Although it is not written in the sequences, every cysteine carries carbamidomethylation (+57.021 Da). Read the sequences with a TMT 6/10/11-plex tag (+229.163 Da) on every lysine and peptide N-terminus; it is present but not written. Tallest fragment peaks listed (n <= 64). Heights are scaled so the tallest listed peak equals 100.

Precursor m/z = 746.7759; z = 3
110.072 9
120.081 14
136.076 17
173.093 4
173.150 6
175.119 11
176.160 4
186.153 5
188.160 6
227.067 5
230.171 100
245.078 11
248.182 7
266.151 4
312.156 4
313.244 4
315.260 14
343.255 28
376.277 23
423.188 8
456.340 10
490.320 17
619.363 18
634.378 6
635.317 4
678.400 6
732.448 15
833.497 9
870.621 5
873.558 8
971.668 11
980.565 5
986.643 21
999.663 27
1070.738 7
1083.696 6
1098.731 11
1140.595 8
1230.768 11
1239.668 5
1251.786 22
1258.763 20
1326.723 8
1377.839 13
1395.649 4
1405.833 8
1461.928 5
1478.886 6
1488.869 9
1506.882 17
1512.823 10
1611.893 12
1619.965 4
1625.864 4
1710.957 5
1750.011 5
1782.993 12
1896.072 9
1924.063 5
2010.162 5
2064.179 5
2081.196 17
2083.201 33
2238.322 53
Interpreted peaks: [(376.277, "y1 +K"), (490.320, "y2 +N"), (619.363, "y3 +E"), (732.448, "y4 +I"), (833.497, "y5 +T"), (980.565, "y6 +F"), (1140.595, "y7 +C"), (1239.668, "y8 +V"), (1782.993, "y11 +GKE"), (1896.072, "y12 +I"), (343.255, "b1 +L"), (456.340, "b2 +I"), (870.621, "b4 +GK"), (999.663, "b5 +E"), (1098.731, "b6 +V"), (1258.763, "b7 +C"), (1405.833, "b8 +F"), (1506.882, "b9 +T"), (1619.965, "b10 +I"), (1488.869, "b9-H2O"), (315.260, "a1"), (971.668, "a5"), (1070.738, "a6"), (1230.768, "a7"), (1377.839, "a8"), (1478.886, "a9"), (2238.322, "p"), (120.081, "imm F"), (230.171, "whole tag")]
Hits: {"LIGKEVCFTIENK": "almost certain"}
Elemental formula: C93[13C]12H175N20[15N]3O27S
Theoretical neutral mass: 2237.3062 Da
Precursor error: -0.2 ppm
Explained intensity: 62%
Bond coverage: 11 of 12
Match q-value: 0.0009
From protein: Staphylococcal nuclease domain-containing protein 1 (SND1, Q7KZF4)
Taxon: Homo sapiens

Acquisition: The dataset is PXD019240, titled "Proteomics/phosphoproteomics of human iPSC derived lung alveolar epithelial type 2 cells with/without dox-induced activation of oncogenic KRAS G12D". The sample derives from Homo sapiens. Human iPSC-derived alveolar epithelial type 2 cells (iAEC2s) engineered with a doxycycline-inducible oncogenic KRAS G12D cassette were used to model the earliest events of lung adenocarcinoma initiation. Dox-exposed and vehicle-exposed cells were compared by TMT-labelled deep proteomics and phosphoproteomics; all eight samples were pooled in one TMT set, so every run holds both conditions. Sample details: strain: iPSC line with NKX2-1 GFP and SFTPC tdTomato reporters; material: iPSC-derived alveolar epithelial type 2 cells; genotype: doxycycline-inducible KRAS G12D in AAVS1; extract: whole proteome; tmt mix: doxycycline vs vehicle. Protease used: trypsin. Note that the instrument was Q Exactive HF-X. Where isotope peaks gave a fragment's charge, it was converted to its singly charged m/z.